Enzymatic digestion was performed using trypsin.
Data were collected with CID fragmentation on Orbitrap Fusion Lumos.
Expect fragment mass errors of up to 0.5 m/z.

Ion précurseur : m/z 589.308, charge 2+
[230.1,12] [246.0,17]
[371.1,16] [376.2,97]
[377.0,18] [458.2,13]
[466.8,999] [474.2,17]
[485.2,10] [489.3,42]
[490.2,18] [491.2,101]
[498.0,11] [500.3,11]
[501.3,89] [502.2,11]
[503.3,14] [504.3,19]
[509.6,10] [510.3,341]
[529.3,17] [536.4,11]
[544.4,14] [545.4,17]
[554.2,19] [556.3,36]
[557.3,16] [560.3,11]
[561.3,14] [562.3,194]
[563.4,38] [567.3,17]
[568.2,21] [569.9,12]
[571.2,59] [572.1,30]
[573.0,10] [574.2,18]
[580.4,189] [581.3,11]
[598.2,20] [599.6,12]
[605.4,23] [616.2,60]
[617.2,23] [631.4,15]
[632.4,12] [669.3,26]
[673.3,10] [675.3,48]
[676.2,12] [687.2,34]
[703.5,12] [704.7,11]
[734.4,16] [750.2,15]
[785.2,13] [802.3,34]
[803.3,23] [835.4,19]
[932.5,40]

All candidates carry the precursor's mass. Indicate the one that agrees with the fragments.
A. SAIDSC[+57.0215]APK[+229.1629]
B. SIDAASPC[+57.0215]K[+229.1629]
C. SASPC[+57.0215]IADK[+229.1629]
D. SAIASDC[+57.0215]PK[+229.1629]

C. Series b and y, matched ions: 7 for A, 6 for B, 14 for C and 5 for D.

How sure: 0.99
Explained peaks: y_1 376.2 | y_1 isotope 377.0 | y_6 2+ 466.8 | y_2 491.2 | y_7-H2O 2+ 501.3 | y_7 2+ 510.3 | y_3 562.3 | y_3 isotope 563.4 | precursor-H2O 2+ 580.4 | b_6-H2O 598.2 | b_6 616.2 | b_6 isotope 617.2 | b_7-H2O 669.3 | y_4 675.3 | y_4 isotope 676.2 | b_7 687.2 | b_8 802.3 | b_8 isotope 803.3 | y_6 932.5